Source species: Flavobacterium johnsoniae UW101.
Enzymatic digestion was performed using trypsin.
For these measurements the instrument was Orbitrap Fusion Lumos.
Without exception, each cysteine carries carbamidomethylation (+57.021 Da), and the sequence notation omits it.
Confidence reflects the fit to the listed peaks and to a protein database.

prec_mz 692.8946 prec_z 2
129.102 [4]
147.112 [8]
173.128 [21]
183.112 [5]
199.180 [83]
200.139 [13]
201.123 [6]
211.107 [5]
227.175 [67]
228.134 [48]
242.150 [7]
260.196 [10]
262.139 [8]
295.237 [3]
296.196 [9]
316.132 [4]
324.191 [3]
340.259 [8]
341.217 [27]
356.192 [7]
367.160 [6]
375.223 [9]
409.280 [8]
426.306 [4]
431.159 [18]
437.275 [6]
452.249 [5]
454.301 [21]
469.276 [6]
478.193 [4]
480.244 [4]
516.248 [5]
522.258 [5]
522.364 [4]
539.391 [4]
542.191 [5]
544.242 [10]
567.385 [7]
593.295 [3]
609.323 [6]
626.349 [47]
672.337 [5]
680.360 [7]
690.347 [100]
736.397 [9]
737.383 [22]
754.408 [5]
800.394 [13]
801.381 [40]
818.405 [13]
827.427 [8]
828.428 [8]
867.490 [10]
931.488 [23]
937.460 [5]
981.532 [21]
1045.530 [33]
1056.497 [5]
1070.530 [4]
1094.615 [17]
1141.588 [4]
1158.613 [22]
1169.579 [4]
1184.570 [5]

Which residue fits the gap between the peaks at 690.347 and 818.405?
Gap: 128.058 | Match: glutamine (Q) | Residue mass: 128.059

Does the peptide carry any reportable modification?
The answer is yes: oxidation on M9.

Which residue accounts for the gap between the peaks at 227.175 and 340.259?
For a gap of 113.084, the match is leucine or isoleucine (L/I), with residue mass 113.084.

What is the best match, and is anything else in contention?
- LIINIQPAM(+15.99)DIK [99%]

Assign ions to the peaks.
* 129.102 = y1-H2O
* 147.112 = y1
* 199.180 = a2
* 200.139 = internal IN-CO
* 227.175 = b2
* 228.134 = internal IN
* 242.150 = internal IQ
* 260.196 = y2
* 316.132 = internal PAM(+15.99)
* 340.259 = b3
* 341.217 = internal IIN
* 356.192 = internal NIQ
* 375.223 = y3
* 426.306 = a4
* 431.159 = internal PAM(+15.99)D
* 437.275 = b4-NH3
* 454.301 = b4
* 469.276 = internal INIQ
* 522.258 = y4
* 539.391 = a5
* 544.242 = internal PAM(+15.99)DI
* 567.385 = b5
* 593.295 = y5
* 626.349 = y6-CH4SO
* 672.337 = y6-H2O
* 690.347 = y6
* 754.408 = y7-CH4SO
* 800.394 = y7-H2O
* 801.381 = y7-NH3
* 818.405 = y7
* 867.490 = y8-CH4SO
* 931.488 = y8
* 981.532 = y9-CH4SO
* 1045.530 = y9
* 1094.615 = y10-CH4SO
* 1141.588 = y10-NH3
* 1158.613 = y10

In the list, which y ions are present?
y1, y2, y3, y4, y5, y6, y7, y8, y9 and y10.

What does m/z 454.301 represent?
Peak m/z 454.301 -> b4: the first 4 residues (LIIN), charge 1+.